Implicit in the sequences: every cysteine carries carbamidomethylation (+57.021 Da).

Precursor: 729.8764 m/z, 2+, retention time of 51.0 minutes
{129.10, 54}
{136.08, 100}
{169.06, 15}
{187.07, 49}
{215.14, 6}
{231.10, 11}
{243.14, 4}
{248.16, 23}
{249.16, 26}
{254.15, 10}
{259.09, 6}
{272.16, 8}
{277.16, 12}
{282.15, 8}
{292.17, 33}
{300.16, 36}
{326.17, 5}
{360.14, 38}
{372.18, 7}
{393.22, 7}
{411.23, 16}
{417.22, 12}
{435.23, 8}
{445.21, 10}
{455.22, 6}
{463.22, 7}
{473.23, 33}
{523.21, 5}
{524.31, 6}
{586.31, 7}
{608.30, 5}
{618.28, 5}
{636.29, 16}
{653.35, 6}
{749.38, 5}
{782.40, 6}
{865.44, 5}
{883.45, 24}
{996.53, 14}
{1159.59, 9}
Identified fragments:
* 136.08 = imm(Y)
* 169.06 = b2-H2O
* 187.07 = b2
* 215.14 = int(IT)
* 231.10 = int(TE)
* 243.14 = int(EI)
* 248.16 = y2
* 249.16 = int(LY-CO)
* 259.09 = int(EE)
* 272.16 = a3
* 277.16 = int(LY)
* 282.15 = b3-H2O
* 292.17 = int(YK)
* 300.16 = b3
* 360.14 = int(TEE)
* 372.18 = int(EEI)
* 393.22 = y3-H2O
* 411.23 = y3
* 435.23 = a4
* 445.21 = b4-H2O
* 463.22 = b4
* 473.23 = int(ITEE)
* 524.31 = y4
* 653.35 = y5
* 782.40 = y6
* 865.44 = y7-H2O
* 883.45 = y7
* 996.53 = y8
* 1159.59 = y9
Proposed sequence: EGLYITEEIYKT - 99%
Mods: none; Formula: C67H103N13O23; Bonds covered: 9 of 11; Species: Homo sapiens

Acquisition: Sample organism: Homo sapiens. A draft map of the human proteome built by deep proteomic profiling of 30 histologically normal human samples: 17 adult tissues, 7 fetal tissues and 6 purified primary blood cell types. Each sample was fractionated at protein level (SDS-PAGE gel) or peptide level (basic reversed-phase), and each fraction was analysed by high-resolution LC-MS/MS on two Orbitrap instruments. Fragmentation = HCD.